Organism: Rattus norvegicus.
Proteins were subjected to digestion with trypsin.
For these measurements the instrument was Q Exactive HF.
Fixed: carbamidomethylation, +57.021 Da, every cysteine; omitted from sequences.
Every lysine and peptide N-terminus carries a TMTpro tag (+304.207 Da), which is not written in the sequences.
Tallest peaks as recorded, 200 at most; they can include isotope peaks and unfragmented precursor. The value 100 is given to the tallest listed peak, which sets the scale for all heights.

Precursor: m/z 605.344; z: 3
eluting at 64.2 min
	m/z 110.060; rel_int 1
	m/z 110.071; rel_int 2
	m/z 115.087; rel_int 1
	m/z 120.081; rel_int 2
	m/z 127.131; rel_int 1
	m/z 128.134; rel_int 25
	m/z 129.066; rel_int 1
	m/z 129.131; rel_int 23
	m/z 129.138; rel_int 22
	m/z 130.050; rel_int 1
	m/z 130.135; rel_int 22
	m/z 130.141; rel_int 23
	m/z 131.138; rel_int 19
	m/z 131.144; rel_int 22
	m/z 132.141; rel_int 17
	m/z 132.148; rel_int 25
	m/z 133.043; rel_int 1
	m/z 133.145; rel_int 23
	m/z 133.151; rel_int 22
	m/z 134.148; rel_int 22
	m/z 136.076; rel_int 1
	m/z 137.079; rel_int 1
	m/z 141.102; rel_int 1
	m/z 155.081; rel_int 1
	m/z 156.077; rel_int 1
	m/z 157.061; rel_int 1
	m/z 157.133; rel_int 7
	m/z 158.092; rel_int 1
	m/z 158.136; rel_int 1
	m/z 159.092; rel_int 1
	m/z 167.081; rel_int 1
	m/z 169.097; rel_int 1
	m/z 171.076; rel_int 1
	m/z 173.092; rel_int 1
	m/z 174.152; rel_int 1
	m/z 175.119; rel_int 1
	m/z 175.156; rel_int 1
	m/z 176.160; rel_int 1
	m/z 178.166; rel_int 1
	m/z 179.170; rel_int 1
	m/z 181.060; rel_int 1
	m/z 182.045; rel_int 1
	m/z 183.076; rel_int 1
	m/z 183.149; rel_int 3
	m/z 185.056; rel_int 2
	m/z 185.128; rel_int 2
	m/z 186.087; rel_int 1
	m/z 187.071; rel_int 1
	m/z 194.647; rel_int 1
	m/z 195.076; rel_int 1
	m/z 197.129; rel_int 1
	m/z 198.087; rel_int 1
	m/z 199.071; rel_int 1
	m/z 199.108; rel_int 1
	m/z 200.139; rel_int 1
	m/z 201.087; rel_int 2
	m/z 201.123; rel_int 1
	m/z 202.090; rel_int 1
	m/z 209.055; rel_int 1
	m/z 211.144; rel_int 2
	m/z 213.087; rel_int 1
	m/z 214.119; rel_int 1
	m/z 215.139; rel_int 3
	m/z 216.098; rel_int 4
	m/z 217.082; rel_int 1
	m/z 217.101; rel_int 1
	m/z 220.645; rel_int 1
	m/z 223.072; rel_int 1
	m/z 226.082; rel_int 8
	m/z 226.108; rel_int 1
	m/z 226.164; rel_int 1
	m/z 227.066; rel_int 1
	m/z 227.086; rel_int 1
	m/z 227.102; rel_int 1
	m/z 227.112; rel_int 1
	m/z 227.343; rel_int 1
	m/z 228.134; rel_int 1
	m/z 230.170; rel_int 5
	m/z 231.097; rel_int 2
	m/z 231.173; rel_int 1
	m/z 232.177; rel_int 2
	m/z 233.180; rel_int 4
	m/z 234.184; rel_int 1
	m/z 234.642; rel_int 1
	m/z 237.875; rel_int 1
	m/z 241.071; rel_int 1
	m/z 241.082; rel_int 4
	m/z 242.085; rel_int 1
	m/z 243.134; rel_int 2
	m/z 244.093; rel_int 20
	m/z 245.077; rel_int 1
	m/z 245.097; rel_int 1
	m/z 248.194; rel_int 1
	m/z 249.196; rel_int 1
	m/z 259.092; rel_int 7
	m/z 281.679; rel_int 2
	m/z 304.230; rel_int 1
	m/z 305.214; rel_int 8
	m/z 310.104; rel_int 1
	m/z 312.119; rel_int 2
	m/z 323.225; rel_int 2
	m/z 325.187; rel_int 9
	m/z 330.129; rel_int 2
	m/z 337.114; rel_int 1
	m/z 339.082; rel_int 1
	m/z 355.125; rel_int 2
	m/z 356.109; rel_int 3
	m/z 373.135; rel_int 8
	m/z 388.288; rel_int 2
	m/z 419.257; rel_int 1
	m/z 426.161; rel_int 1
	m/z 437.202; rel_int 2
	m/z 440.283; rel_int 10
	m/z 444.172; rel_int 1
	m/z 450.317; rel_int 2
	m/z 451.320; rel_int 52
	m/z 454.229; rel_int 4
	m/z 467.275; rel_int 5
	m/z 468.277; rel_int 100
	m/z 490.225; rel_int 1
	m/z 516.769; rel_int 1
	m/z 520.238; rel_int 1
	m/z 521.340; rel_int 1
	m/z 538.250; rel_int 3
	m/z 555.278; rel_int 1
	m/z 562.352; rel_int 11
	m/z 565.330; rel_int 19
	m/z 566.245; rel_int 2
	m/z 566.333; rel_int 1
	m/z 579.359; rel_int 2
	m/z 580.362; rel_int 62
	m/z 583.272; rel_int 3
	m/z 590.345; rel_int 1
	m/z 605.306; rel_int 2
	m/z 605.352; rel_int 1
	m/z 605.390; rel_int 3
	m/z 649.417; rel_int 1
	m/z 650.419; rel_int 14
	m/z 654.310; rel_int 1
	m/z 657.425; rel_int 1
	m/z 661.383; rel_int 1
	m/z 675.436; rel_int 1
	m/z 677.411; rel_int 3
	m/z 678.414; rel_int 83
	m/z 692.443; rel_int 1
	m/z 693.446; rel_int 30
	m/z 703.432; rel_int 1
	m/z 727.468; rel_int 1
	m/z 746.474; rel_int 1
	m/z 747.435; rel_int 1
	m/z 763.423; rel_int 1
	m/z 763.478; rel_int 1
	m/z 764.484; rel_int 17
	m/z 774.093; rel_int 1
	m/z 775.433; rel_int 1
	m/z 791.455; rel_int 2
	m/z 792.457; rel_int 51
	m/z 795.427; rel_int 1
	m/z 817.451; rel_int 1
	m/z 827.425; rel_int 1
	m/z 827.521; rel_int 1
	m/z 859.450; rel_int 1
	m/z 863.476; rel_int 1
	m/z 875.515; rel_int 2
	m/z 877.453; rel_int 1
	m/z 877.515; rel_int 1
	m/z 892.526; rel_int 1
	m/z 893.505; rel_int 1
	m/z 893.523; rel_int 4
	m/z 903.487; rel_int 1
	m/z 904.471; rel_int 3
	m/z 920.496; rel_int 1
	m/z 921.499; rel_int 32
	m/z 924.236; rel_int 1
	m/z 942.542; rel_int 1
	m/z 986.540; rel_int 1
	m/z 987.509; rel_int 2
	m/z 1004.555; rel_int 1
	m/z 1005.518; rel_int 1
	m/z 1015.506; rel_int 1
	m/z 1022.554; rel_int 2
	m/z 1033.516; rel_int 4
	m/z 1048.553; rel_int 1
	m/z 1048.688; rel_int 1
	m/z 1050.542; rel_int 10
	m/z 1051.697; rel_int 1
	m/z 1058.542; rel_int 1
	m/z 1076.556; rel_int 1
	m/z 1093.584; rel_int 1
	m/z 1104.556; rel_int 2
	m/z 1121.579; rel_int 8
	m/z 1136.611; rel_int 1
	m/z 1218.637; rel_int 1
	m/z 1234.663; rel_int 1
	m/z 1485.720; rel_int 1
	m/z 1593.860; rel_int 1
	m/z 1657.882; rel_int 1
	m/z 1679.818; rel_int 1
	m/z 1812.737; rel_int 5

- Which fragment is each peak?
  [(127.131, "reporter ion"), (128.134, "reporter ion"), (129.131, "reporter ion"), (129.138, "reporter ion"), (130.135, "reporter ion"), (130.141, "reporter ion"), (131.138, "reporter ion"), (131.144, "reporter ion"), (132.141, "reporter ion"), (132.148, "reporter ion"), (133.145, "reporter ion"), (133.151, "reporter ion"), (134.148, "reporter ion"), (136.076, "imm. Y"), (137.079, "imm. Y iso1"), (157.133, "int AL-CO"), (158.136, "int AL-CO iso1"), (173.092, "int EA-CO"), (183.076, "int EA-H2O"), (183.149, "int PI-CO"), (185.128, "int AL"), (200.139, "int IN-CO"), (201.087, "int EA"), (202.090, "int EA iso1"), (211.144, "int PI"), (215.139, "int LE-CO"), (216.098, "int NE-CO"), (217.101, "int NE-CO iso1"), (226.082, "int NE-H2O"), (226.164, "y(1)++"), (228.134, "int IN"), (231.097, "int EE-CO"), (241.082, "int EE-H2O"), (242.085, "int EE-H2O iso1"), (243.134, "int LE"), (244.093, "int NE"), (245.097, "int NE iso1"), (259.092, "int EE"), (281.679, "y(2)-H2O++"), (305.214, "intact tag"), (312.119, "int EEA-H2O"), (325.187, "int PIN"), (330.129, "int EEA"), (355.125, "int NEE-H2O"), (373.135, "int NEE"), (440.283, "a(1)"), (444.172, "int NEEA"), (451.320, "y(1)"), (454.229, "int PINE"), (468.277, "b(1)"), (562.352, "y(2)-H2O"), (565.330, "b(2)"), (566.333, "b(2) iso1"), (580.362, "y(2)"), (583.272, "int PINEE"), (650.419, "a(3)"), (654.310, "int PINEEA"), (675.436, "y(3)-H2O"), (678.414, "b(3)"), (693.446, "y(3)"), (746.474, "y(4)-H2O"), (764.484, "y(4)"), (775.433, "b(4)-NH3"), (792.457, "b(4)"), (875.515, "y(5)-H2O"), (893.505, "a(5)"), (893.523, "y(5)"), (903.487, "b(5)-H2O"), (904.471, "b(5)-NH3"), (921.499, "b(5)"), (1004.555, "y(6)-H2O"), (1033.516, "b(6)-NH3"), (1050.542, "b(6)"), (1093.584, "a(7)"), (1104.556, "b(7)-NH3"), (1121.579, "b(7)"), (1136.611, "y(7)"), (1234.663, "b(8)")]

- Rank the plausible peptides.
  YPINEEALEK 0.99

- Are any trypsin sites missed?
  No missed cleavages.

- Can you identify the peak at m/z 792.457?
  Ion b(4) is the peak at m/z 792.457: the first 4 residues (YPIN), charge 1+.

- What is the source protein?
  1-phosphatidylinositol 4,5-bisphosphate phosphodiesterase gamma-1 (Plcg1, P10686), residues 754 to 763.